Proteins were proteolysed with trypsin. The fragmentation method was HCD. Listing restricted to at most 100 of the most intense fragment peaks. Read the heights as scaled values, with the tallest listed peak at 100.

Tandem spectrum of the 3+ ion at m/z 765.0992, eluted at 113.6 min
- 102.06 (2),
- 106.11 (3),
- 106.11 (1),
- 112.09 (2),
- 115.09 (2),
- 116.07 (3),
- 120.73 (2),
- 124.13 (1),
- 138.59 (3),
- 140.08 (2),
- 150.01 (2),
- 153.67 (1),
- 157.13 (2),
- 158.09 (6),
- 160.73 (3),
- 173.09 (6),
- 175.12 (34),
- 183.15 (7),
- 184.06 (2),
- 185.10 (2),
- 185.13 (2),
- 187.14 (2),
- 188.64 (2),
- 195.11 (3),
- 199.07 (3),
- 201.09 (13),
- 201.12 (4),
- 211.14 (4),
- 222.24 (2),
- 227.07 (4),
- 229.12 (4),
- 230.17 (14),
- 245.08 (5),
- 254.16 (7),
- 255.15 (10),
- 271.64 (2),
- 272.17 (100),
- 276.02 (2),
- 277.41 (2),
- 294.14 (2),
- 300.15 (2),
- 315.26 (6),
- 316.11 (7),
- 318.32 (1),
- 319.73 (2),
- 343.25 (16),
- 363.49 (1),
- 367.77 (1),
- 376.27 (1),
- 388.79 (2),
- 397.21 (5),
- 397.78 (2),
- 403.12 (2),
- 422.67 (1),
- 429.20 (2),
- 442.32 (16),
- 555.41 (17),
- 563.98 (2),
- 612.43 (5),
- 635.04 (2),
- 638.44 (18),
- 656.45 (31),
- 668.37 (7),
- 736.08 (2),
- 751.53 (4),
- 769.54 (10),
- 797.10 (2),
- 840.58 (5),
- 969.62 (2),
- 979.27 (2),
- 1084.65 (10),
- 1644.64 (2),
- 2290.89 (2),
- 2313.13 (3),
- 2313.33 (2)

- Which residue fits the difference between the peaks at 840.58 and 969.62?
  The spacing of 129.04 matches glutamate (E), whose residue mass is 129.04.

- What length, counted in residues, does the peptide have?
  Number of residues: 19.

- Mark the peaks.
  y1+ (175.12) | y2+ (272.17) | y6+ (668.37) | b1+ (343.25) | b2+ (442.32) | b3+ (555.41) | b4+ (656.45) | b5+ (769.54) | b6+ (840.58) | b7+ (969.62) | b8+ (1084.65) | y1-NH3+ (158.09) | y2-H2O+ (254.16) | y2-NH3+ (255.15) | b4-H2O+ (638.44) | b5-H2O+ (751.53) | a1+ (315.26) | internal IA-CO (157.13) | internal AE-CO (173.09) | internal IP-CO (183.15) | internal IA (185.13) | internal AE (201.09) | internal DL-CO (201.12) | internal IP (211.14) | internal ED-H2O (227.07) | internal DL (229.12) | internal ED (245.08) | internal DLA (300.15) | internal AED (316.11) | internal PIAD (397.21) | internal IAED (429.20) | immonium E (102.06) | immonium R-NH3 (112.09) | cleaved tag (230.17)

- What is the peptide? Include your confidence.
  [+229.1629]-IVITIAEDLAEDIPIADPR [firm, 99%]

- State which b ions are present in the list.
  b1, b2, b3, b4, b5, b6, b7 and b8.

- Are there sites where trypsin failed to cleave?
  No missed cleavages.

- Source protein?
  Nuclear pore complex protein Nup133 (Nup133, Q9VCW3), residues 602 to 620.